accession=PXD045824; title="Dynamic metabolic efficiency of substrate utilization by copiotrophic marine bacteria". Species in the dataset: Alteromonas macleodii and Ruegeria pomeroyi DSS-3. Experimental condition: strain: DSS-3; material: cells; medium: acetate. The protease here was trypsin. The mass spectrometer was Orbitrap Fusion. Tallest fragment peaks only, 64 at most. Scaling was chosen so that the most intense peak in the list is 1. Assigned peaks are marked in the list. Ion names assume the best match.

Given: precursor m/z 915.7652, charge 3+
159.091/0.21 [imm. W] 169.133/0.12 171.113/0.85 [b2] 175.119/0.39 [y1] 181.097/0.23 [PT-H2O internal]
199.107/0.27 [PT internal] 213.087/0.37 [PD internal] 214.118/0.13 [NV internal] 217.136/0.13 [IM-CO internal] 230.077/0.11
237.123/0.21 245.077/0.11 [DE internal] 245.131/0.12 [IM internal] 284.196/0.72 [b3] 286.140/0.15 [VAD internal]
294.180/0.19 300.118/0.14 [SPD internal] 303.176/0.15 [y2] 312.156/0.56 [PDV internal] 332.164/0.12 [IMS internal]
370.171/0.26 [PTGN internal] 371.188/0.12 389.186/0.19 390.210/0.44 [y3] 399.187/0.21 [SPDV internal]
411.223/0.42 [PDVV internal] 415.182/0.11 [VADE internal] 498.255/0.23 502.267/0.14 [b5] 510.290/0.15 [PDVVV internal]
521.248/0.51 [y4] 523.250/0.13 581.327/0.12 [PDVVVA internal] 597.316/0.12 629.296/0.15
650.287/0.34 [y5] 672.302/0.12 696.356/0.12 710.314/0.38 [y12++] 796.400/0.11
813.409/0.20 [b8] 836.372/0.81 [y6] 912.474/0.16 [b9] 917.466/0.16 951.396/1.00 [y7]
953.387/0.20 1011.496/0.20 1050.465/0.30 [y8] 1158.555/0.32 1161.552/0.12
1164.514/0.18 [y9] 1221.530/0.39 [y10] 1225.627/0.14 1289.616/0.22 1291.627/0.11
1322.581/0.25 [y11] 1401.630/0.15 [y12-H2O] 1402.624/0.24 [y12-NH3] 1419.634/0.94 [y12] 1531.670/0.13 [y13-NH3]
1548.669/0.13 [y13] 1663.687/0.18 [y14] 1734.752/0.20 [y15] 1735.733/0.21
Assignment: AVIMSPDVVVADEPTGNVDWEMSQR
Estimated confidence: 99%
PTMs: none
Elemental formula: C117H185N31O41S2
Calculated mass: 2744.2786 Da
Bonds covered: 20 of 24
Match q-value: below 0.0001
Protein match: Cell division ATP-binding protein FtsE (ftsE, Q5LXB5)
Observed mass: 2744.274 Da
Stretches of unproven order: A1-V2, M4-S5, P6-V8
Looks chimeric with: NDPTLMFTNSGMVQFK (2+, m/z 915.43): b2 230.077, y2 294.180, b6 672.302, y7 796.400, y9 1011.496, y10 1158.555